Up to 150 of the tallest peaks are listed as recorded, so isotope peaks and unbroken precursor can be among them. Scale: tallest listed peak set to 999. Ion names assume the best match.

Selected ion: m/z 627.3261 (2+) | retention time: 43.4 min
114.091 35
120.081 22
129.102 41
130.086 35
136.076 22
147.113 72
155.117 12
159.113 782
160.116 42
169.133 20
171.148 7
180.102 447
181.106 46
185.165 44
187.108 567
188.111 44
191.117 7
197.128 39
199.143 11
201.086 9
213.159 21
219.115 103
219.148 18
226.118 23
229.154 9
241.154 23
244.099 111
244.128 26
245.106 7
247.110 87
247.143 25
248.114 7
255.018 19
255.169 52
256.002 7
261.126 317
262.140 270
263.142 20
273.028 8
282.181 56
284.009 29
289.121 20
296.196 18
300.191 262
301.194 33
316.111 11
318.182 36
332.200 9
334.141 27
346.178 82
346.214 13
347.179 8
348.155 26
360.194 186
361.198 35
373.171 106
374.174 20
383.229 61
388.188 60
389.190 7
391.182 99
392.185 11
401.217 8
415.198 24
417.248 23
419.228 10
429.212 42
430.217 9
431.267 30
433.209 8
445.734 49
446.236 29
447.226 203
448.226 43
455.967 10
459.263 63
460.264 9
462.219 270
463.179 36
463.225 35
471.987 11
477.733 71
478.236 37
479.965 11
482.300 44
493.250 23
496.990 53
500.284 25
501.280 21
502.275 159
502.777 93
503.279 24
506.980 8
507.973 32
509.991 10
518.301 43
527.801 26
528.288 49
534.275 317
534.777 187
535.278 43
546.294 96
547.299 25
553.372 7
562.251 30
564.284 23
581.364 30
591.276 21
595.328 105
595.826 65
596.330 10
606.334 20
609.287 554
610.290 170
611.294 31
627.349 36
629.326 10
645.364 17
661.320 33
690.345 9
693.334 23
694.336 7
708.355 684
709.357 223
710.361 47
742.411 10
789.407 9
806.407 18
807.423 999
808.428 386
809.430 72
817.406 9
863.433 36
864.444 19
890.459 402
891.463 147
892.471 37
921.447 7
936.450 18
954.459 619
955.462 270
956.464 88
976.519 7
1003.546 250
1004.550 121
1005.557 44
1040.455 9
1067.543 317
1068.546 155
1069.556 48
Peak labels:
ion	m/z
y7	807.42
a2	159.11
y6	708.36
y8	954.46
b2	187.11
y5	609.29
y8-CH4SO	890.46
y7 M+1	808.43
int IM[Oxidation]	261.13
y9^2+	534.28
y9	1067.54
y4	462.22
y2	262.14
y8 M+1	955.46
b3	300.19
y9-CH4SO	1003.55
y6 M+1	709.36
b4	447.23
y9^2+ M+1	534.78
int VIM[Oxidation]	360.19
y5 M+1	610.29
y9-CH4SO^2+	502.28
y9 M+1	1068.55
y8-CH4SO M+1	891.46
y9-CH4SO M+1	1004.55
y3-H2O	373.17
p-CH4SO^2+	595.33
int M[Oxidation]V-CO	219.12
y3	391.18
b5	546.29
y9-CH4SO^2+ M+1	502.78
y8 M+2	956.46
int M[Oxidation]V	247.11
int M[Oxidation]VV	346.18
y7 M+2	809.43
y1	147.11
y8^2+	477.73
p-CH4SO^2+ M+1	595.83
int VIM[Oxidation]V	459.26
b4-CH4SO	383.23
b3-H2O	282.18
y8-CH4SO^2+	445.73
b5-H2O	528.29
y9 M+2	1069.56
y6 M+2	710.36
y9-CH4SO M+2	1005.56
b5-CH4SO	482.30
int VI-CO	185.17
b2 M+1	188.11
b4 M+1	448.23
a5	518.30
y9^2+ M+2	535.28
b4-H2O	429.21
a2 M+1	160.12
y1-H2O	129.10
y8-CH4SO M+2	892.47
y8^2+ M+1	478.24
int VFA	318.18
int FAED	463.18
int VIM[Oxidation] M+1	361.20
y1-NH3	130.09
y4 M+1	463.23
b3 M+1	301.19
y5 M+2	611.29
b6-CH4SO	581.36
y8-CH4SO^2+ M+1	446.24
y2-H2O	244.13
int FAE	348.16
int VF	247.14
b5 M+1	547.30
y9-CH4SO^2+ M+2	503.28
int VVFA	417.25
int M[Oxidation]VVF	493.25
imm(F)	120.08
int VI	213.16
y5-H2O	591.28
y2 M+1	263.14
y3-H2O M+1	374.17
y8-H2O	936.45
int VF-CO	219.15
b6	645.36
int VVF	346.21
y3 M+1	392.19
int AED	316.11
int VV	199.14
p-CH4SO^2+ M+2	596.33
a4	419.23
int VIM[Oxidation]V M+1	460.26
b4-H2O M+1	430.22
int AE	201.09
y6-H2O	690.35
y7-H2O	789.41
int M[Oxidation]VV M+1	347.18
int M[Oxidation]V M+1	248.11
int VV-CO	171.15
Shortlist:
1) SVIM[Oxidation]VVFAEDK [high]
Modified residues: oxidation on M4 | Molecular formula: C56H92N12O18S | Monoisotopic mass: 1252.6373 Da | Precursor error: +0.3 ppm | Matched intensity: 88% | Bonds covered: 9 of 10 | Taxon: Homo sapiens | Residues whose order the peaks leave open: S1-V2

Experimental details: Source species: Homo sapiens. The proteins had been digested by trypsin. Fragmentation method: HCD.